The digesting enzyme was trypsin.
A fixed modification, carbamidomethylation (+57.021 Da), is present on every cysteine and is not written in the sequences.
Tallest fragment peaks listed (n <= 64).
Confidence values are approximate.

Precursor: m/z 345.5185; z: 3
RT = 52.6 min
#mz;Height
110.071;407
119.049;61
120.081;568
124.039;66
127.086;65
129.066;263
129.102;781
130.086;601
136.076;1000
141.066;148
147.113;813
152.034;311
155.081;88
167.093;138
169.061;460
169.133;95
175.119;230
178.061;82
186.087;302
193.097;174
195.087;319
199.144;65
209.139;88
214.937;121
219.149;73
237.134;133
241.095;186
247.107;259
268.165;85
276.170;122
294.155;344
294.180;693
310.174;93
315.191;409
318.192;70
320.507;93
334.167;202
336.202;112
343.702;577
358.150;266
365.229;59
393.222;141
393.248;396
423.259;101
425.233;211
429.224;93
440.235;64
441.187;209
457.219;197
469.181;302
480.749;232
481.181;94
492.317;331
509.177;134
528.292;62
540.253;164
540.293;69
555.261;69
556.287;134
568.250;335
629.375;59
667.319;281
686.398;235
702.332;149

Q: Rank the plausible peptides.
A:
1. GQYGHVVFK: 0.99

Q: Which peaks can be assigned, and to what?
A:
110.071 → H immonium
120.081 → F immonium
129.102 → y1-H2O
130.086 → y1-NH3
136.076 → Y immonium
147.113 → y1
167.093 → int. GH-CO
169.061 → b2-NH3
186.087 → b2
195.087 → int. GH
199.144 → int. VV
209.139 → int. HV-CO
237.134 → int. HV
276.170 → y2-H2O
294.155 → int. GHV
294.180 → y2
315.191 → y5++
336.202 → int. HVV
343.702 → y6++
358.150 → int. YGH
393.222 → int. GHVV
393.248 → y3
425.233 → y7++
457.219 → int. YGHV
480.749 → y8-NH3++
492.317 → y4
629.375 → y5
686.398 → y6

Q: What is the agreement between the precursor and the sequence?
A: Using the theoretical m/z of 345.5188, one obtains an error of -0.8 ppm.

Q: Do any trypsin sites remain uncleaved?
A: Missed cleavages: none.

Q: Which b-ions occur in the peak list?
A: b2.